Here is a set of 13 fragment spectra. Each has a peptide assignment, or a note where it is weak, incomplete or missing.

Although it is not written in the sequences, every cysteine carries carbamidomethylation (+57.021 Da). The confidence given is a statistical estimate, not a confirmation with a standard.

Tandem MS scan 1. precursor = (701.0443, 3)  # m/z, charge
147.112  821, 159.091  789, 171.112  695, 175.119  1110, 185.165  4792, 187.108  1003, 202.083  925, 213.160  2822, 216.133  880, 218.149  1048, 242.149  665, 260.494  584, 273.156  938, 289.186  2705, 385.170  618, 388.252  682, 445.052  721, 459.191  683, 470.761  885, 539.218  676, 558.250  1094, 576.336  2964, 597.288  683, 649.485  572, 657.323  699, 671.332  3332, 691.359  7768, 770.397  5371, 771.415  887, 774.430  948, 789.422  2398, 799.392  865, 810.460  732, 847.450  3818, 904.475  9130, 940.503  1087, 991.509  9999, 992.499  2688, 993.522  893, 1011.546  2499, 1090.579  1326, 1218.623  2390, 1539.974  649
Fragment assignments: 147.112 is y1, 218.149 is y2, 289.186 is y3, 388.252 is y4, 576.336 is y6, 691.359 is y7, 847.450 is y9, 904.475 is y10, 991.509 is y11, 1090.579 is y12, 1218.623 is y14, 213.160 is b2, 671.332 is b7, 770.397 is b8, 940.503 is b10, 1011.546 is b11, 771.415 is y17-NH3^2+, 993.522 is b11-H2O, 185.165 is a2, 171.112 is int. IG, 187.108 is int. VS, 202.083 is int. SGG, 242.149 is int. IGA
Peptide: LVGDSAQVIGAVSGGVDSTVAAK
Posterior probability: 99%
Calculated monoisotopic mass: 2100.1063 Da; Mass error: +2.3 ppm; Intensity explained: 78%; Bonds covered: 15 of 22; Protein's organism: Verticillium dahliae

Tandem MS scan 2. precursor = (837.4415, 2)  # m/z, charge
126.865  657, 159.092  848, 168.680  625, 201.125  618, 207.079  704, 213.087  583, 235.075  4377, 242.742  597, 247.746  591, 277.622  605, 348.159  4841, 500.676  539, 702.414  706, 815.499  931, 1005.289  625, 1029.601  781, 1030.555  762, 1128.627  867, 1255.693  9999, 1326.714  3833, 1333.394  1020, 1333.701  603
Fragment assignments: 702.414 is y6, 815.499 is y7, 1029.601 is y9, 1255.693 is y11, 235.075 is b2, 348.159 is b3, 207.079 is a2, 201.125 is int. SL
Peptide: M[+15.9949]SLAPEVDLDSLIVR
Posterior probability: 90%
Calculated monoisotopic mass: 1672.8706 Da; Mass error: -1.3 ppm; Intensity explained: 64%; Bonds covered: 6 of 14; Protein's organism: Verticillium dahliae

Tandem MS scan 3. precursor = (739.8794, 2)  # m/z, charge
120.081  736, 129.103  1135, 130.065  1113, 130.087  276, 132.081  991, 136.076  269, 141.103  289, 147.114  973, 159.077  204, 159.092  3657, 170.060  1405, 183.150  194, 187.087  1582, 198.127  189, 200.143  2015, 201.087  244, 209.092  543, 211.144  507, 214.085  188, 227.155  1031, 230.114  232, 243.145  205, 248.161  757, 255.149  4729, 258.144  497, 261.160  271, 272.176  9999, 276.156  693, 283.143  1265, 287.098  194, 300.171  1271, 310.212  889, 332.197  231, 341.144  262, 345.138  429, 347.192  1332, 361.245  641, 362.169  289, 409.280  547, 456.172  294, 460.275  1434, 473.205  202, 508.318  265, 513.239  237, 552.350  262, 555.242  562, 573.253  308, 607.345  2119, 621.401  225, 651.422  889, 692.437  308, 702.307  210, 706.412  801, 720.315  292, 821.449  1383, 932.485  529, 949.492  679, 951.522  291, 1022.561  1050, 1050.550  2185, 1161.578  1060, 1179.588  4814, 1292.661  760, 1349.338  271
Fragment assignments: 147.114 is y1, 276.156 is y2, 347.192 is y3, 460.275 is y4, 607.345 is y5, 706.412 is y6, 821.449 is y7, 949.492 is y8, 1050.550 is y9, 1179.588 is y10, 1292.661 is y11, 300.171 is b2, 129.103 is y1-H2O, 130.087 is y1-NH3, 258.144 is y2-H2O, 932.485 is y8-NH3, 1161.578 is y10-H2O, 272.176 is a2, 201.087 is int. AE, 230.114 is int. TQ, 261.160 is int. FL, 332.197 is int. FLA, 345.138 is int. TQD, 362.169 is int. DVF, 120.081 is immonium F, 159.092 is immonium W
Peptide: WIETQDVFLAEK
Posterior probability: 99%
Calculated monoisotopic mass: 1477.7453 Da; Mass error: -0.7 ppm; Intensity explained: 60%; Bonds covered: 11 of 11

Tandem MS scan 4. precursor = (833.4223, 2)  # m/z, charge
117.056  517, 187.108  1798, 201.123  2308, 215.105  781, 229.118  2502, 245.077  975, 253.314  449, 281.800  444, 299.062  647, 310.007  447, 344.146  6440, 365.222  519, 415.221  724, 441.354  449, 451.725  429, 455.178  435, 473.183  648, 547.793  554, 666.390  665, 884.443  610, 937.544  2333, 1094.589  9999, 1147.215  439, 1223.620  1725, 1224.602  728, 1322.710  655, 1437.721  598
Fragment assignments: 1223.620 is y10, 1322.710 is y11, 344.146 is b3, 884.443 is b8, 1094.589 is b10, 1224.602 is b11-NH3, 201.123 is int. DL-CO, 229.118 is int. DL
Peptide: DDLVAQEILPFSYR
Posterior probability: 70%
Runners-up: anything else (prob. 30%)

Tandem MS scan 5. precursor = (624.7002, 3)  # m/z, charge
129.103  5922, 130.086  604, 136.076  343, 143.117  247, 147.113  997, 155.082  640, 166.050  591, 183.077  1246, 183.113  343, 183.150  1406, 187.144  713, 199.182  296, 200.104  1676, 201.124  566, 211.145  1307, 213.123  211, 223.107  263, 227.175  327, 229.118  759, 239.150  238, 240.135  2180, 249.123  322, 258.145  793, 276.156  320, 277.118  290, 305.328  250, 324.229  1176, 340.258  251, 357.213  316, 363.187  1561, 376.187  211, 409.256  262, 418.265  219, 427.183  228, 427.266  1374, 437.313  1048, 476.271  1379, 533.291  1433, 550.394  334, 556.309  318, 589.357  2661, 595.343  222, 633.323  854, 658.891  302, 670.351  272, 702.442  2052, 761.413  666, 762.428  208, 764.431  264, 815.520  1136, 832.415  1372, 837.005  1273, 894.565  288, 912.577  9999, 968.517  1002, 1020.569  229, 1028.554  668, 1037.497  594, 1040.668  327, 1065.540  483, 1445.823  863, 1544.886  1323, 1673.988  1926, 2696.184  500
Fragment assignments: 147.113 is y1, 276.156 is y2, 363.187 is y3, 476.271 is y4, 589.357 is y5, 702.442 is y6, 815.520 is y7, 912.577 is y8, 1040.668 is y9, 658.891 is y11^2+, 1445.823 is y12, 1544.886 is y13, 837.005 is y14^2+, 200.104 is b2, 427.266 is b4, 556.309 is b5, 832.415 is b7, 129.103 is y1-H2O, 130.086 is y1-NH3, 258.145 is y2-H2O, 894.565 is y8-H2O, 764.431 is y13-NH3^2+, 183.077 is b2-NH3, 409.256 is b4-H2O, 183.113 is int. LS-H2O, 183.150 is int. PL-CO, 199.182 is int. LI-CO, 201.124 is int. LS, 211.145 is int. PL, 227.175 is int. LI, 229.118 is int. VE, 249.123 is int. EF-CO, 277.118 is int. EF, 324.229 is int. PLI, 340.258 is int. LIL, 357.213 is int. KVE, 376.187 is int. VEF, 437.313 is int. PLIL, 550.394 is int. PLILL
Peptide: AQKVEFEKPLILLSEK
Posterior probability: 99%
Calculated monoisotopic mass: 1871.0768 Da; Mass error: +1.1 ppm; Intensity explained: 76%; Bonds covered: 13 of 15

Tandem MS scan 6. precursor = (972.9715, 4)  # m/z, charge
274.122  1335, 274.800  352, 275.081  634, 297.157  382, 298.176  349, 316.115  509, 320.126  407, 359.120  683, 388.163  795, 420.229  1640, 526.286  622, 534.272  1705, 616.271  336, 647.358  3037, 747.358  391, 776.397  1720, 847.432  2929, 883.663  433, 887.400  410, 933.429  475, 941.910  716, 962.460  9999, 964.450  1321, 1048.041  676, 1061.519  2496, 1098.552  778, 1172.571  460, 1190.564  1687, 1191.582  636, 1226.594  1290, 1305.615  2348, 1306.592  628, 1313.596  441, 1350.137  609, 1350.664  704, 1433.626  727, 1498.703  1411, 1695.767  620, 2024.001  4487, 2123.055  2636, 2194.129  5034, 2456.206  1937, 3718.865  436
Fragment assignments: 420.229 is y3, 534.272 is y4, 647.358 is y5, 776.397 is y6, 847.432 is y7, 962.460 is y8, 1061.519 is y9, 1190.564 is y10, 1305.615 is y11, 1695.767 is y15, 933.429 is y17^2+, 274.122 is b2, 388.163 is b3, 616.271 is b5, 887.400 is b7, 1226.594 is b10, 1313.596 is b11, 1498.703 is b13, 2024.001 is b18, 2123.055 is b19, 2194.129 is b20, 2456.206 is b22, 1350.137 is b25^2+, 1172.571 is y10-H2O, 275.081 is int. CN, 298.176 is int. PVT, 316.115 is int. ADE, 320.126 is int. FDG, 359.120 is int. DGAD, 526.286 is int. PVTLD
Peptide: LCNLDDRPLESGKPVTLDVAFDGADEVDAELNCIK
Posterior probability: 99%
Calculated monoisotopic mass: 3887.8557 Da; Mass error: +0.3 ppm; Intensity explained: 87%; Bonds covered: 20 of 34

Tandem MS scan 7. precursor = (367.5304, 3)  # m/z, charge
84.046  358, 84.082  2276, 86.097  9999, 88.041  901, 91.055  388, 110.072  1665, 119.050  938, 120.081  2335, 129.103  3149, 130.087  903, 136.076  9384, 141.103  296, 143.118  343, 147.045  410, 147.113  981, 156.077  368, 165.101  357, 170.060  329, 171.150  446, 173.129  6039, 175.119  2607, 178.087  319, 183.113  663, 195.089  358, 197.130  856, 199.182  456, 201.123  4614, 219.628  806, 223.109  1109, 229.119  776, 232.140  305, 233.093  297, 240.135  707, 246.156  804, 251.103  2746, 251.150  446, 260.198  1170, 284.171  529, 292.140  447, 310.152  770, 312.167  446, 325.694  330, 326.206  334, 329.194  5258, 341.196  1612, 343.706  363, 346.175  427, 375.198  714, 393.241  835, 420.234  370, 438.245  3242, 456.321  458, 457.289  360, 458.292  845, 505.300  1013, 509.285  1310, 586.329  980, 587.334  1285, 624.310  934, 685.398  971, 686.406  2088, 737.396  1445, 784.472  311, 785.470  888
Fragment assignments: 147.113 is y1, 284.171 is y2, 341.196 is y3, 438.245 is y4, 219.628 is y4^2+, 509.285 is y5, 624.310 is y6, 737.396 is y7, 251.103 is b2, 129.103 is y1-H2O, 130.087 is y1-NH3, 420.234 is y4-H2O, 233.093 is b2-H2O, 346.175 is b3-H2O, 223.109 is a2, 173.129 is int. SI-CO, 183.113 is int. SI-H2O, 195.089 is int. GH, 201.123 is int. SI, 229.119 is int. LD, 292.140 is int. PGH, 84.082 is immonium K-NH3, 86.097 is immonium L/I, 88.041 is immonium D, 110.072 is immonium H, 136.076 is immonium Y
Peptide: YSILDAPGHK
Posterior probability: 99%
Calculated monoisotopic mass: 1099.5662 Da; Mass error: +2.9 ppm; Intensity explained: 64%; Bonds covered: 8 of 9

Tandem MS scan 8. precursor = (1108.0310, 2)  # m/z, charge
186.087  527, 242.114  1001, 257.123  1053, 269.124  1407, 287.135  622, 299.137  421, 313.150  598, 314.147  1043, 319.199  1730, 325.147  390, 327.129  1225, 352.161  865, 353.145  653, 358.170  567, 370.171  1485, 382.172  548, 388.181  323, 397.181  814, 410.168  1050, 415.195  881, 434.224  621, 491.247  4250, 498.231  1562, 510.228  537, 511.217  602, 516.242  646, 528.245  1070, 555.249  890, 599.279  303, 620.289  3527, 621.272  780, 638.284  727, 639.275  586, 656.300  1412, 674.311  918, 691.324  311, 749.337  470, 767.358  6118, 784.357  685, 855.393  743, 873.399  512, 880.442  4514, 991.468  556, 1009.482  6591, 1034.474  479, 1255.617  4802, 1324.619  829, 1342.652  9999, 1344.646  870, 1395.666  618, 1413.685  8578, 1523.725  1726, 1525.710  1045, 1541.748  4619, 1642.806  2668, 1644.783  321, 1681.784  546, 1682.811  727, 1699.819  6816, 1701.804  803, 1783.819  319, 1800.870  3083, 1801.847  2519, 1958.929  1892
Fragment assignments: 319.199 is y3, 434.224 is y4, 491.247 is y5, 620.289 is y6, 767.358 is y7, 880.442 is y8, 1009.482 is y9, 1255.617 is y11, 1342.652 is y12, 1413.685 is y13, 1541.748 is y14, 1642.806 is y15, 1699.819 is y16, 1800.870 is y17, 1958.929 is y19, 257.123 is b3, 314.147 is b4, 415.195 is b5, 516.242 is b6, 674.311 is b8, 873.399 is b10, 991.468 is y9-H2O, 1523.725 is y14-H2O, 397.181 is b5-H2O, 498.231 is b6-H2O, 555.249 is b7-H2O, 656.300 is b8-H2O, 784.357 is b9-H2O, 855.393 is b10-H2O, 186.087 is int. QG, 269.124 is int. QGT-H2O, 287.135 is int. QGT, 358.170 is int. AQGT, 388.181 is int. QGTT
Peptide: GAQGTTGTQASFVELFEGDTAK
Posterior probability: 99%
Calculated monoisotopic mass: 2214.0441 Da; Mass error: +1.5 ppm; Intensity explained: 79%; Bonds covered: 16 of 21

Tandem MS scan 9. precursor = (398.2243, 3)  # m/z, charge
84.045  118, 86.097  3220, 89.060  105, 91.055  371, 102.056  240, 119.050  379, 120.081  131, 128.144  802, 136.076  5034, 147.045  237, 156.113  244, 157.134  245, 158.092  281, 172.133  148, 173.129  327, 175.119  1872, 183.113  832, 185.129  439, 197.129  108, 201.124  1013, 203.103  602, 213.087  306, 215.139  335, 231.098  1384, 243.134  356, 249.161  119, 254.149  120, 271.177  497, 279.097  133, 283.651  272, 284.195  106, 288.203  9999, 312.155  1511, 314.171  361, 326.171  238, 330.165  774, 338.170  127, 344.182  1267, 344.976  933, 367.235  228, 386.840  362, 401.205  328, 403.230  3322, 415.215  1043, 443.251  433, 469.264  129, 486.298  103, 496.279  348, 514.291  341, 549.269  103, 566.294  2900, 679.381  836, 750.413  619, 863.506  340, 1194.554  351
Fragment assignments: 175.119 is y1, 288.203 is y2, 403.230 is y3, 566.294 is y4, 283.651 is y4^2+, 679.381 is y5, 750.413 is y6, 863.506 is y7, 201.124 is b2, 330.165 is b3, 443.251 is b4, 514.291 is b5, 158.092 is y1-NH3, 271.177 is y2-NH3, 549.269 is y4-NH3, 183.113 is b2-H2O, 312.155 is b3-H2O, 496.279 is b5-H2O, 173.129 is a2, 157.134 is int. LA-CO, 185.129 is int. LA, 203.103 is int. TE-CO, 213.087 is int. TE-H2O, 215.139 is int. EL-CO, 231.098 is int. TE, 243.134 is int. EL, 279.097 is int. YD, 314.171 is int. ELA, 326.171 is int. TEL-H2O, 344.182 is int. TEL, 84.045 is immonium E-H2O, 86.097 is immonium L/I, 102.056 is immonium E, 136.076 is immonium Y
Peptide: VTELALYDIR
Posterior probability: 99%
Calculated monoisotopic mass: 1191.6499 Da; Mass error: +0.9 ppm; Intensity explained: 86%; Bonds covered: 8 of 9; Protein's organism: Verticillium dahliae

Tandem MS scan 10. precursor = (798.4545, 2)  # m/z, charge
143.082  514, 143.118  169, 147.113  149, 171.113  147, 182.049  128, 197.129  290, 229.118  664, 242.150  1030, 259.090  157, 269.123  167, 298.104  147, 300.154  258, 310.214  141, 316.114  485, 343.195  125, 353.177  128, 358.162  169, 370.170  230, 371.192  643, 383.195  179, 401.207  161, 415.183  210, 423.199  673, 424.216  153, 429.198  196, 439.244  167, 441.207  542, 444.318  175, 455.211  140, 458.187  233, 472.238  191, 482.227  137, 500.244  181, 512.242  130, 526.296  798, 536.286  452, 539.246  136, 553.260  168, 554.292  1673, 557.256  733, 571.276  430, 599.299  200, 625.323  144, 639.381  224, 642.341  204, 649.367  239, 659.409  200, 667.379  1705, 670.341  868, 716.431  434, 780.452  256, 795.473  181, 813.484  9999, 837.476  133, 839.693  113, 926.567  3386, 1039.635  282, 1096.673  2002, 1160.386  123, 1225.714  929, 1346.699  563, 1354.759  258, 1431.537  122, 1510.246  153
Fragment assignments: 147.113 is y1, 444.318 is y4, 659.409 is y7, 716.431 is y8, 813.484 is y9, 926.567 is y10, 1096.673 is y12, 1225.714 is y13, 1354.759 is y14, 143.082 is b2, 242.150 is b3, 371.192 is b4, 557.256 is b6, 670.341 is b7, 795.473 is y9-H2O, 482.227 is b5-H2O, 539.246 is b6-H2O, 343.195 is a4, 143.118 is int. AV-CO, 171.113 is int. AV, 229.118 is int. VE, 259.090 is int. EE, 269.123 is int. PGGG, 298.104 is int. EEG-H2O, 300.154 is int. AVE, 316.114 is int. EEG, 358.162 is int. VEE, 370.170 is int. PGGGT, 415.183 is int. VEEG, 429.198 is int. AVEE, 441.207 is int. PGGGTA
Peptide: AAVEEGILPGGGTALIK
Posterior probability: 99%
Calculated monoisotopic mass: 1594.8930 Da; Mass error: +0.9 ppm; Intensity explained: 70%; Bonds covered: 11 of 16

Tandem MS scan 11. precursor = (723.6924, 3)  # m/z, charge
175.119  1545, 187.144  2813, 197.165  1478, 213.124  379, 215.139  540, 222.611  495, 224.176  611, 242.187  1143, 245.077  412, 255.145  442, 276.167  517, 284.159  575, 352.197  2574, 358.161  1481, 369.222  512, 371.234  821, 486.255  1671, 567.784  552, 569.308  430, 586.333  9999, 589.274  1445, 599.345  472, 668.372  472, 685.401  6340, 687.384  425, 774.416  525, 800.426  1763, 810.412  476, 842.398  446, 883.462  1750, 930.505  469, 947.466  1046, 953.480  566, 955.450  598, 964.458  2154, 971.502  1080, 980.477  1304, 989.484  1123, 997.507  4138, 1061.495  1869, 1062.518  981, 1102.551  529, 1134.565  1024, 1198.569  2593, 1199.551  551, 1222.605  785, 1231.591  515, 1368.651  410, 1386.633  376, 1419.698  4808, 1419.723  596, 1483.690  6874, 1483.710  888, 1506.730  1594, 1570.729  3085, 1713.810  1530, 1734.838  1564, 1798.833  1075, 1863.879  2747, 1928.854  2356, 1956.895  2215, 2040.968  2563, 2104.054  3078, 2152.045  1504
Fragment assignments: 175.119 is y1, 276.167 is y2, 586.333 is y5, 685.401 is y6, 800.426 is y7, 947.466 is y8, 1061.495 is y9, 1198.569 is y10, 1386.633 is y12, 1483.690 is y13, 1570.729 is y14, 842.398 is y15^2+, 1798.833 is y16, 964.458 is y17^2+, 2040.968 is y18, 242.187 is b2, 371.234 is b3, 486.255 is b4, 599.345 is b5, 971.502 is b9, 1222.605 is b11, 569.308 is y5-NH3, 883.462 is y8-CH4SO, 997.507 is y9-CH4SO, 1134.565 is y10-CH4SO, 1368.651 is y12-H2O, 1419.698 is y13-CH4SO, 1506.730 is y14-CH4SO, 810.412 is y15-CH4SO^2+, 1734.838 is y16-CH4SO, 1863.879 is y17-CH4SO, 955.450 is y17-H2O^2+, 224.176 is b2-H2O, 668.372 is b6-H2O, 953.480 is b9-H2O, 989.484 is b18-NH3^2+, 245.077 is int. ED, 358.161 is int. LED
Peptide: KLEDLSPSTHNM[+15.9949]DVPNVTR
Posterior probability: 99%
Calculated monoisotopic mass: 2168.0532 Da; Mass error: +1.0 ppm; Intensity explained: 71%; Bonds covered: 15 of 18; Protein's organism: Verticillium dahliae

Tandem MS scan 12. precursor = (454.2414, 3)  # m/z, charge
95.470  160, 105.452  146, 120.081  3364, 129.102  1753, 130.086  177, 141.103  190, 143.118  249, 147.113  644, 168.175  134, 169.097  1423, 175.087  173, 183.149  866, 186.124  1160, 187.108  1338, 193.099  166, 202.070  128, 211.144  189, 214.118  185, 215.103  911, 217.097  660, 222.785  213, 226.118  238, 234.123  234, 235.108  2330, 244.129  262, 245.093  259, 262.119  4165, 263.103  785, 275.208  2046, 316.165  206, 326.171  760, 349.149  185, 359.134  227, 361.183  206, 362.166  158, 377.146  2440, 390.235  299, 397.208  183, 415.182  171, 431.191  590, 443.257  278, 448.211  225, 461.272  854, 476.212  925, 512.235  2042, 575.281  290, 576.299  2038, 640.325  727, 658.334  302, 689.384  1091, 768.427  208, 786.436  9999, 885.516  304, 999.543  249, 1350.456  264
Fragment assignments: 147.113 is y1, 275.208 is y2, 390.235 is y3, 461.272 is y4, 576.299 is y5, 689.384 is y6, 786.436 is y7, 443.257 is y8^2+, 999.543 is y9, 215.103 is b2, 476.212 is b4, 575.281 is b5, 129.102 is y1-H2O, 130.086 is y1-NH3, 768.427 is y7-H2O, 187.108 is a2, 183.149 is int. PL-CO, 186.124 is int. NV-CO, 211.144 is int. PL, 214.118 is int. NV, 234.123 is int. FN-CO, 235.108 is int. DF-CO, 244.129 is int. DK, 262.119 is int. FN, 263.103 is int. DF, 326.171 is int. PLD, 377.146 is int. DFN, 397.208 is int. PLDA, 415.182 is int. LDAD, 512.235 is int. PLDAD, 120.081 is immonium F
Peptide: VDFNVPLDADKK
Posterior probability: 99%
Calculated monoisotopic mass: 1359.7034 Da; Mass error: -0.8 ppm; Intensity explained: 85%; Bonds covered: 10 of 11

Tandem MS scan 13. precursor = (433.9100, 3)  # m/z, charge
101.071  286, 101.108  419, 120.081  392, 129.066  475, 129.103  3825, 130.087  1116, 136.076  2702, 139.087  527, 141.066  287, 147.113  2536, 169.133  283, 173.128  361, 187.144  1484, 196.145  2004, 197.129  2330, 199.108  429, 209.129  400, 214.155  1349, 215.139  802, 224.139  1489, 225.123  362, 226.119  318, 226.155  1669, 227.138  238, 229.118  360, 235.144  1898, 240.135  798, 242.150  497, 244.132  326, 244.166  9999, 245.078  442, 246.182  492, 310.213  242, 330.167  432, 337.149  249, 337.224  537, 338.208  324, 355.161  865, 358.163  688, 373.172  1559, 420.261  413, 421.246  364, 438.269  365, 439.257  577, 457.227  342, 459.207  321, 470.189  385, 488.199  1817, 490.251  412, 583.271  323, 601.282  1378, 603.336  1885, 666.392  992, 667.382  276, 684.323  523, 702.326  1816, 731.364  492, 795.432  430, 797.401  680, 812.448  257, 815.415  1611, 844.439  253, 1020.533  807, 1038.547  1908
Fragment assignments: 147.113 is y1, 244.166 is y2, 731.364 is y6, 844.439 is y7, 242.150 is b2, 129.103 is y1-H2O, 130.087 is y1-NH3, 226.155 is y2-H2O, 227.138 is y2-NH3, 235.144 is y4-H2O^2+, 224.139 is b2-H2O, 225.123 is b2-NH3, 337.224 is b3-H2O, 338.208 is b3-NH3, 438.269 is b4-H2O, 439.257 is b4-NH3, 795.432 is b7-H2O, 1038.547 is b9-H2O, 101.071 is a1, 214.155 is a2, 330.167 is int. TLD, 355.161 is int. DEK-H2O, 358.163 is int. LDE, 373.172 is int. DEK, 459.207 is int. TLDE, 488.199 is int. DEKD, 101.108 is immonium K
Peptide: QLLTLDEKDPK
Posterior probability: 99%
Calculated monoisotopic mass: 1298.7082 Da; Mass error: -0.0 ppm; Intensity explained: 56%; Bonds covered: 5 of 10; Protein's organism: Verticillium dahliae

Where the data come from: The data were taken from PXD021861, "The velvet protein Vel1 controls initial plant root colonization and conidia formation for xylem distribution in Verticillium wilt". Organism of origin: Verticillium dahliae JR2. Cleaved with trypsin. Run on Q Exactive HF. These are deconvoluted peaks, so an ion of higher charge, the precursor included, can appear at its 1+ m/z.